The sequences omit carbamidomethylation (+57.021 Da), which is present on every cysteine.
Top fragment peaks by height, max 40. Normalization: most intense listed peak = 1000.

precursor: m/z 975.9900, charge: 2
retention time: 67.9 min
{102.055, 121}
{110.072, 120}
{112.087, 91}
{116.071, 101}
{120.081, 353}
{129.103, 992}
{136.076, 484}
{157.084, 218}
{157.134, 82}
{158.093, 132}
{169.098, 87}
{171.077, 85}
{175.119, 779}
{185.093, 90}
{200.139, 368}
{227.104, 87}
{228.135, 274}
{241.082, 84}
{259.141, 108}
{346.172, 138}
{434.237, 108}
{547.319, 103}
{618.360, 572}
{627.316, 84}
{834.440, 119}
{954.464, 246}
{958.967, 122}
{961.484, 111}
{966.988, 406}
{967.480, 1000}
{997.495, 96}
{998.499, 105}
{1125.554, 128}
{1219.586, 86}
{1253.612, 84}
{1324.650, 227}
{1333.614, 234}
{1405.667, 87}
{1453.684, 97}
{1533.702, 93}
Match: NLNREAQQYSEALASTR
Assignment confidence: 99%
PTMs: none; Precursor error: +5.1 ppm; Intensity explained: 69%; Bonds covered: 11 of 16; Organism: Homo sapiens; Observed mass: 1949.965 Da; Order not fixed by the main ion series: N1-L2, N3-R4, S10-E11, A14-T16
Interpreted peaks: [(175.12, "y1"), (434.24, "y4"), (547.32, "y5"), (618.36, "y6"), (834.44, "y8"), (997.50, "y9"), (1125.55, "y10"), (1253.61, "y11"), (1324.65, "y12"), (1453.68, "y13"), (228.14, "b2"), (627.32, "b5"), (954.46, "b8"), (1333.61, "b11"), (158.09, "y1-NH3"), (259.14, "y2-NH3"), (346.17, "y3-NH3"), (200.14, "a2"), (966.99, "p-H2O(2+)"), (967.48, "p-NH3(2+)"), (102.06, "imm E"), (112.09, "imm R-NH3"), (136.08, "imm Y"), (998.50, "y9+i")]

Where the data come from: organism=Homo sapiens. Sample details: material: peripheral blood mononuclear cells; treatment: inflammatory stimulation; extract: nuclear proteins; method: Q Exactive LC-MS/MS. Cleaved with trypsin. The peptide ions were fragmented by HCD.